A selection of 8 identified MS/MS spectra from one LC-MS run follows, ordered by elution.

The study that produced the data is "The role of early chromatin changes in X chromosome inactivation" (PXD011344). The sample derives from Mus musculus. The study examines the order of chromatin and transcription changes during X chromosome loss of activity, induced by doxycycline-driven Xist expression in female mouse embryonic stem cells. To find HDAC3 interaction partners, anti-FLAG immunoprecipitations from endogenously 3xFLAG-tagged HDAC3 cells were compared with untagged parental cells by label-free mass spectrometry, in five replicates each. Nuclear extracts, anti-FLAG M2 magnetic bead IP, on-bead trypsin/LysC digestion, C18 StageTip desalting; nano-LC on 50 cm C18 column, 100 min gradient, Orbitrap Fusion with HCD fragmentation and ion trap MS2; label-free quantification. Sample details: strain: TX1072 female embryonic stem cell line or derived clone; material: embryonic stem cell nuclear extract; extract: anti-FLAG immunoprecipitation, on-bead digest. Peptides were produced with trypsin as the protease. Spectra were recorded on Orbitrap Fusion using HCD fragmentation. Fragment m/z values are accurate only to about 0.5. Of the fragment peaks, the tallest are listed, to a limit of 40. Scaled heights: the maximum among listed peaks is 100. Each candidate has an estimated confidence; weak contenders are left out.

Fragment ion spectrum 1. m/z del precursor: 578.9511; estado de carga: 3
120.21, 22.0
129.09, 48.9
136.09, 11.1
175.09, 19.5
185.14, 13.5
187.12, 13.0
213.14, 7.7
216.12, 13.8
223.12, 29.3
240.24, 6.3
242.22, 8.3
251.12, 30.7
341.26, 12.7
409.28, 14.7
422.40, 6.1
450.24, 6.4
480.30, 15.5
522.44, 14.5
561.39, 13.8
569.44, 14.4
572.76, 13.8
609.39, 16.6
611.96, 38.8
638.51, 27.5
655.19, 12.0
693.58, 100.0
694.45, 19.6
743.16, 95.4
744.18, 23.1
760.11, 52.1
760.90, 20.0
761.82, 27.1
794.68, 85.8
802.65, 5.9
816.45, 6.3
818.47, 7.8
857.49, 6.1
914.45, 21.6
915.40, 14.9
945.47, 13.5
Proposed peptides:
1. FCVYTRQEVEAPHR	99%
PTMs: none
Backbone bonds with an ion: 9 of 13
Protein: Protein Shroom2 (Shroom2, A2ALU4)
Precursor neutral mass: 1733.831 Da
Matched peaks:
120.21, 22.0 = F immonium
129.09, 48.9 = none
136.09, 11.1 = Y immonium
175.09, 19.5 = y1
185.14, 13.5 = none
187.12, 13.0 = none
213.14, 7.7 = none
216.12, 13.8 = none
223.12, 29.3 = a2
240.24, 6.3 = none
242.22, 8.3 = none
251.12, 30.7 = b2
341.26, 12.7 = none
409.28, 14.7 = y3
422.40, 6.1 = none
450.24, 6.4 = none
480.30, 15.5 = y4
522.44, 14.5 = none
561.39, 13.8 = y9++
569.44, 14.4 = none
572.76, 13.8 = none
609.39, 16.6 = y5
611.96, 38.8 = y10++
638.51, 27.5 = none
655.19, 12.0 = none
693.58, 100.0 = y11++
694.45, 19.6 = none
743.16, 95.4 = y12++
744.18, 23.1 = none
760.11, 52.1 = none
760.90, 20.0 = none
761.82, 27.1 = none
794.68, 85.8 = y13++
802.65, 5.9 = none
816.45, 6.3 = none
818.47, 7.8 = none
857.49, 6.1 = none
914.45, 21.6 = none
915.40, 14.9 = none
945.47, 13.5 = none

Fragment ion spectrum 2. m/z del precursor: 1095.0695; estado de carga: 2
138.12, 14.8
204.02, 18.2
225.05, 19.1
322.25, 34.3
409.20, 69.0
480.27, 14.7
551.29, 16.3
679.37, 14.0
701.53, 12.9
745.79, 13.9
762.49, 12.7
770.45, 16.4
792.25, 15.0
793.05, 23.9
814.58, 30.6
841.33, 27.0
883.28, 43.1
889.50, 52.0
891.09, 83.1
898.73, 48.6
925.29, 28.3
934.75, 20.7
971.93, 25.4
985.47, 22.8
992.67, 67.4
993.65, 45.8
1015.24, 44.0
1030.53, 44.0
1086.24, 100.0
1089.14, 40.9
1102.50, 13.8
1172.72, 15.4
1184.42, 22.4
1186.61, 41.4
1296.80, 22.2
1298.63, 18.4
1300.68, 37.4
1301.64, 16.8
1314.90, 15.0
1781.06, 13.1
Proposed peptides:
1. ALHSPGPSKQPAEPLGAAMTTK	99%
PTMs: none
Backbone bonds with an ion: 8 of 21
Protein: RIKEN cDNA 2900026A02 gene (2900026A02Rik, A0A1B0GR85)
Precursor neutral mass: 2188.124 Da
Matched peaks:
138.12, 14.8 = none
204.02, 18.2 = none
225.05, 19.1 = none
322.25, 34.3 = b3
409.20, 69.0 = b4
480.27, 14.7 = y4
551.29, 16.3 = y5
679.37, 14.0 = y7
701.53, 12.9 = none
745.79, 13.9 = none
762.49, 12.7 = none
770.45, 16.4 = none
792.25, 15.0 = y8
793.05, 23.9 = none
814.58, 30.6 = none
841.33, 27.0 = none
883.28, 43.1 = none
889.50, 52.0 = y9
891.09, 83.1 = y18++
898.73, 48.6 = none
925.29, 28.3 = none
934.75, 20.7 = y19++
971.93, 25.4 = none
985.47, 22.8 = b10-H2O
992.67, 67.4 = none
993.65, 45.8 = none
1015.24, 44.0 = none
1030.53, 44.0 = none
1086.24, 100.0 = prec-H2O++
1089.14, 40.9 = none
1102.50, 13.8 = none
1172.72, 15.4 = none
1184.42, 22.4 = none
1186.61, 41.4 = y12
1296.80, 22.2 = none
1298.63, 18.4 = none
1300.68, 37.4 = b13
1301.64, 16.8 = b13 isotope
1314.90, 15.0 = none
1781.06, 13.1 = y18

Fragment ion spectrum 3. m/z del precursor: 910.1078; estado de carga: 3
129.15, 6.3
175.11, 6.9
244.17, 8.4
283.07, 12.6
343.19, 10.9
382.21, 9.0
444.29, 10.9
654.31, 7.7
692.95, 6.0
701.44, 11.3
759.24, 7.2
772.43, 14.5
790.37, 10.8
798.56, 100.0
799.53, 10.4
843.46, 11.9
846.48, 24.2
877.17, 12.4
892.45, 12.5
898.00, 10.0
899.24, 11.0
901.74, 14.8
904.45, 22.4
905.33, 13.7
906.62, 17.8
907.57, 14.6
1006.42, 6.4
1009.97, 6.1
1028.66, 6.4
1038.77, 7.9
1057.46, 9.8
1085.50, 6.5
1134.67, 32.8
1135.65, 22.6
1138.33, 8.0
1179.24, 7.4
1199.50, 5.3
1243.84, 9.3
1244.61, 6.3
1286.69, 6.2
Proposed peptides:
1. DKKPSLEGVEETESNGGQAAQETPAR	99%
PTMs: none
Backbone bonds with an ion: 14 of 25
Protein: Unconventional myosin-IXb (Myo9b, Q9QY06)
Precursor neutral mass: 2727.302 Da
Matched peaks:
129.15, 6.3 = none
175.11, 6.9 = y1
244.17, 8.4 = b2
283.07, 12.6 = none
343.19, 10.9 = y3
382.21, 9.0 = none
444.29, 10.9 = y4
654.31, 7.7 = none
692.95, 6.0 = none
701.44, 11.3 = y6
759.24, 7.2 = y15++
772.43, 14.5 = y7
790.37, 10.8 = none
798.56, 100.0 = b7
799.53, 10.4 = b7 isotope
843.46, 11.9 = y8
846.48, 24.2 = none
877.17, 12.4 = none
892.45, 12.5 = none
898.00, 10.0 = none
899.24, 11.0 = none
901.74, 14.8 = none
904.45, 22.4 = prec-H2O+++
905.33, 13.7 = none
906.62, 17.8 = none
907.57, 14.6 = none
1006.42, 6.4 = none
1009.97, 6.1 = none
1028.66, 6.4 = y10
1038.77, 7.9 = none
1057.46, 9.8 = none
1085.50, 6.5 = y11
1134.67, 32.8 = none
1135.65, 22.6 = none
1138.33, 8.0 = none
1179.24, 7.4 = y23++
1199.50, 5.3 = y12
1243.84, 9.3 = none
1244.61, 6.3 = none
1286.69, 6.2 = y13

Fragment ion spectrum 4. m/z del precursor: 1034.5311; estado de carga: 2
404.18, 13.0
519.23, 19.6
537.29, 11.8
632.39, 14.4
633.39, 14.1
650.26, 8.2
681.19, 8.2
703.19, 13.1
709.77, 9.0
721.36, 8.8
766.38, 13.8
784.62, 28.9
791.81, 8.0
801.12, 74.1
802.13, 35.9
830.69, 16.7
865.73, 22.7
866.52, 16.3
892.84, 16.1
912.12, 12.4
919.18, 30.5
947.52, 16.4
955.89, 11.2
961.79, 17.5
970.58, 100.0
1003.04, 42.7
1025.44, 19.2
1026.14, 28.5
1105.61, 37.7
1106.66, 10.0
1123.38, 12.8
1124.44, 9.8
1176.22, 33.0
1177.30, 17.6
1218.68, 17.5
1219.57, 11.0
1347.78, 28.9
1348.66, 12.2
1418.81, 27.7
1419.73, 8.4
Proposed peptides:
1. TGSYGALAEISASKEAQKEK	99%
PTMs: none
Backbone bonds with an ion: 9 of 19
Protein: Protein phosphatase 1 regulatory subunit 12A (Ppp1r12a, Q9DBR7)
Precursor neutral mass: 2067.048 Da
Matched peaks:
404.18, 13.0 = y3
519.23, 19.6 = b6-H2O
537.29, 11.8 = b6
632.39, 14.4 = b7-H2O
633.39, 14.1 = none
650.26, 8.2 = b7
681.19, 8.2 = none
703.19, 13.1 = none
709.77, 9.0 = none
721.36, 8.8 = b8
766.38, 13.8 = y14++
784.62, 28.9 = none
791.81, 8.0 = none
801.12, 74.1 = none
802.13, 35.9 = none
830.69, 16.7 = y16++
865.73, 22.7 = none
866.52, 16.3 = none
892.84, 16.1 = none
912.12, 12.4 = y17++
919.18, 30.5 = none
947.52, 16.4 = y8
955.89, 11.2 = none
961.79, 17.5 = none
970.58, 100.0 = none
1003.04, 42.7 = none
1025.44, 19.2 = prec-H2O++
1026.14, 28.5 = none
1105.61, 37.7 = y10
1106.66, 10.0 = y10 isotope
1123.38, 12.8 = none
1124.44, 9.8 = none
1176.22, 33.0 = none
1177.30, 17.6 = none
1218.68, 17.5 = y11
1219.57, 11.0 = y11 isotope
1347.78, 28.9 = y12
1348.66, 12.2 = y12 isotope
1418.81, 27.7 = y13
1419.73, 8.4 = y13 isotope

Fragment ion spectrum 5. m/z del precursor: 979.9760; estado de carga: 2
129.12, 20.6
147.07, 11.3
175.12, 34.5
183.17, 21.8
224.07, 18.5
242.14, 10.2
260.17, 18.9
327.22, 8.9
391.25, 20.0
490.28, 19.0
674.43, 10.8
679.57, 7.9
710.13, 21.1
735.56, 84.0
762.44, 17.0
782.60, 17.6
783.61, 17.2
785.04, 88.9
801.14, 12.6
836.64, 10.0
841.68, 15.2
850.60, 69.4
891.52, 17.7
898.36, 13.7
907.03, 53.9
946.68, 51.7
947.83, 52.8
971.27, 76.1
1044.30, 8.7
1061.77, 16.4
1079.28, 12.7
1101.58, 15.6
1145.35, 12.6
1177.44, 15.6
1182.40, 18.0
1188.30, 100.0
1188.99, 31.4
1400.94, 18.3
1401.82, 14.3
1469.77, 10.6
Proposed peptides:
1. SSGSLGHRPSQEMDVMLK	90%
PTMs: none
Backbone bonds with an ion: 6 of 17
Protein: Centrosomal protein of 170 kDa (Cep170, Q6A065)
Precursor neutral mass: 1957.937 Da
Matched peaks:
129.12, 20.6 = y1-H2O
147.07, 11.3 = y1 or a2
175.12, 34.5 = b2
183.17, 21.8 = none
224.07, 18.5 = none
242.14, 10.2 = y2-H2O
260.17, 18.9 = y2
327.22, 8.9 = none
391.25, 20.0 = y3
490.28, 19.0 = y4
674.43, 10.8 = none
679.57, 7.9 = none
710.13, 21.1 = none
735.56, 84.0 = b14++
762.44, 17.0 = none
782.60, 17.6 = none
783.61, 17.2 = none
785.04, 88.9 = b15++
801.14, 12.6 = none
836.64, 10.0 = none
841.68, 15.2 = none
850.60, 69.4 = b16++
891.52, 17.7 = none
898.36, 13.7 = none
907.03, 53.9 = b17++
946.68, 51.7 = none
947.83, 52.8 = none
971.27, 76.1 = prec-H2O++
1044.30, 8.7 = none
1061.77, 16.4 = none
1079.28, 12.7 = none
1101.58, 15.6 = none
1145.35, 12.6 = none
1177.44, 15.6 = y10
1182.40, 18.0 = none
1188.30, 100.0 = none
1188.99, 31.4 = none
1400.94, 18.3 = none
1401.82, 14.3 = none
1469.77, 10.6 = b14

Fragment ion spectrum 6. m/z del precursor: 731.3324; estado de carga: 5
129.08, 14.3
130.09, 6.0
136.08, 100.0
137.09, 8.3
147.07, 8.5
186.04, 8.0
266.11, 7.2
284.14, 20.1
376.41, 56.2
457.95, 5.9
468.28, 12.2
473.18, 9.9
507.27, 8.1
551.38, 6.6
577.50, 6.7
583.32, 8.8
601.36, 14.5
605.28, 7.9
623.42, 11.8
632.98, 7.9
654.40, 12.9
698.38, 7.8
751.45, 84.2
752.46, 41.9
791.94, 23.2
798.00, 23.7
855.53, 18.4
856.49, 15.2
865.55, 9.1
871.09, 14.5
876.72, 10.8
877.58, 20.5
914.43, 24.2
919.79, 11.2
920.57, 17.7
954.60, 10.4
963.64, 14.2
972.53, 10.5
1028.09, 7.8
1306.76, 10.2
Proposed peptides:
1. RGQMKPSVESYSEDDESKFCSYGQYPADLAHK	99%
PTMs: none
Backbone bonds with an ion: 14 of 31
Protein: Adenomatous polyposis coli protein (Apc, Q61315)
Precursor neutral mass: 3651.626 Da
Matched peaks:
129.08, 14.3 = a1 or y1-H2O
130.09, 6.0 = none
136.08, 100.0 = Y immonium
137.09, 8.3 = none
147.07, 8.5 = y1
186.04, 8.0 = a2
266.11, 7.2 = y2-H2O
284.14, 20.1 = y2
376.41, 56.2 = y7++
457.95, 5.9 = y8++
468.28, 12.2 = y4
473.18, 9.9 = b4
507.27, 8.1 = b9++
551.38, 6.6 = none
577.50, 6.7 = none
583.32, 8.8 = y5
601.36, 14.5 = b5
605.28, 7.9 = none
623.42, 11.8 = none
632.98, 7.9 = none
654.40, 12.9 = y6
698.38, 7.8 = b6
751.45, 84.2 = y7
752.46, 41.9 = y7 isotope
791.94, 23.2 = none
798.00, 23.7 = b14++ or b21+++
855.53, 18.4 = b15++
856.49, 15.2 = none
865.55, 9.1 = none
871.09, 14.5 = b23+++
876.72, 10.8 = none
877.58, 20.5 = none
914.43, 24.2 = y8
919.79, 11.2 = b16++
920.57, 17.7 = none
954.60, 10.4 = b17-H2O++
963.64, 14.2 = b17++ or y17-H2O++
972.53, 10.5 = y17++
1028.09, 7.8 = none
1306.76, 10.2 = none

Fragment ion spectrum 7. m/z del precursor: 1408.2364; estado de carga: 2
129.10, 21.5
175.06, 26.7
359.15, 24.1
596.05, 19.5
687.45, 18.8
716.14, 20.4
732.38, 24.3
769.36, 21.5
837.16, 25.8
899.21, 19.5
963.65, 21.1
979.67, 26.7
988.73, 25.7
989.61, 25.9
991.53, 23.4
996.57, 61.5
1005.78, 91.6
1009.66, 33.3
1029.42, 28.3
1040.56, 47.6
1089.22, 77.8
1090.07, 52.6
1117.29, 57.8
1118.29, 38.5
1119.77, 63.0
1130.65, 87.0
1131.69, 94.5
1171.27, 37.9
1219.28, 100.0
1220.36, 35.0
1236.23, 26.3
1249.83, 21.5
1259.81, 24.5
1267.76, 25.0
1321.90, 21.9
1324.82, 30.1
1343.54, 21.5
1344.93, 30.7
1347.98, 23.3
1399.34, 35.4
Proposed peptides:
1. AALQQKENLPVSPDGNLPQQAVSAPSR	90%
PTMs: none
Backbone bonds with an ion: 8 of 26
Precursor neutral mass: 2814.458 Da
Matched peaks:
129.10, 21.5 = none
175.06, 26.7 = y1
359.15, 24.1 = y3
596.05, 19.5 = none
687.45, 18.8 = y7
716.14, 20.4 = none
732.38, 24.3 = none
769.36, 21.5 = b7
837.16, 25.8 = none
899.21, 19.5 = none
963.65, 21.1 = none
979.67, 26.7 = b9-NH3
988.73, 25.7 = none
989.61, 25.9 = none
991.53, 23.4 = none
996.57, 61.5 = b9
1005.78, 91.6 = none
1009.66, 33.3 = none
1029.42, 28.3 = none
1040.56, 47.6 = y10
1089.22, 77.8 = none
1090.07, 52.6 = none
1117.29, 57.8 = none
1118.29, 38.5 = none
1119.77, 63.0 = none
1130.65, 87.0 = none
1131.69, 94.5 = none
1171.27, 37.9 = none
1219.28, 100.0 = none
1220.36, 35.0 = none
1236.23, 26.3 = none
1249.83, 21.5 = y12-H2O
1259.81, 24.5 = none
1267.76, 25.0 = y12
1321.90, 21.9 = none
1324.82, 30.1 = y13
1343.54, 21.5 = none
1344.93, 30.7 = none
1347.98, 23.3 = none
1399.34, 35.4 = prec-H2O++

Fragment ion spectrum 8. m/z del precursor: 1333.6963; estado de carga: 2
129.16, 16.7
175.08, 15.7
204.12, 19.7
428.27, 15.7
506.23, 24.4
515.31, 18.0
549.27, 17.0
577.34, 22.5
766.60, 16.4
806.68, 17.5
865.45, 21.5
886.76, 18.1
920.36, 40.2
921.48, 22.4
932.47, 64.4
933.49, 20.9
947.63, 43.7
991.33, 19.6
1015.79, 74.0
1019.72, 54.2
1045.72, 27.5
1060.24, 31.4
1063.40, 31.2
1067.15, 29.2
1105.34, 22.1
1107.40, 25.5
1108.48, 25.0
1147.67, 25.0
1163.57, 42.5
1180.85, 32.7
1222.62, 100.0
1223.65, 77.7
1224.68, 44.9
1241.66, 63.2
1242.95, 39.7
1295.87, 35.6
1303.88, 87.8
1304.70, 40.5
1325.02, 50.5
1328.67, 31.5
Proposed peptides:
1. ALNGVSSPVSSNPKSPVLPEEAPFSR	90%
PTMs: none
Backbone bonds with an ion: 8 of 25
Protein: Protein phosphatase 1 regulatory subunit 12C (Ppp1r12c, Q3UMT1)
Precursor neutral mass: 2665.378 Da
Matched peaks:
129.16, 16.7 = none
175.08, 15.7 = y1
204.12, 19.7 = none
428.27, 15.7 = none
506.23, 24.4 = y4
515.31, 18.0 = none
549.27, 17.0 = none
577.34, 22.5 = y5
766.60, 16.4 = none
806.68, 17.5 = none
865.45, 21.5 = none
886.76, 18.1 = none
920.36, 40.2 = none
921.48, 22.4 = none
932.47, 64.4 = y8
933.49, 20.9 = y8 isotope
947.63, 43.7 = none
991.33, 19.6 = none
1015.79, 74.0 = none
1019.72, 54.2 = y19++
1045.72, 27.5 = b21++ or y9
1060.24, 31.4 = none
1063.40, 31.2 = y20++
1067.15, 29.2 = none
1105.34, 22.1 = none
1107.40, 25.5 = none
1108.48, 25.0 = none
1147.67, 25.0 = none
1163.57, 42.5 = none
1180.85, 32.7 = none
1222.62, 100.0 = none
1223.65, 77.7 = none
1224.68, 44.9 = none
1241.66, 63.2 = y11
1242.95, 39.7 = none
1295.87, 35.6 = none
1303.88, 87.8 = none
1304.70, 40.5 = none
1325.02, 50.5 = prec-H2O++
1328.67, 31.5 = y12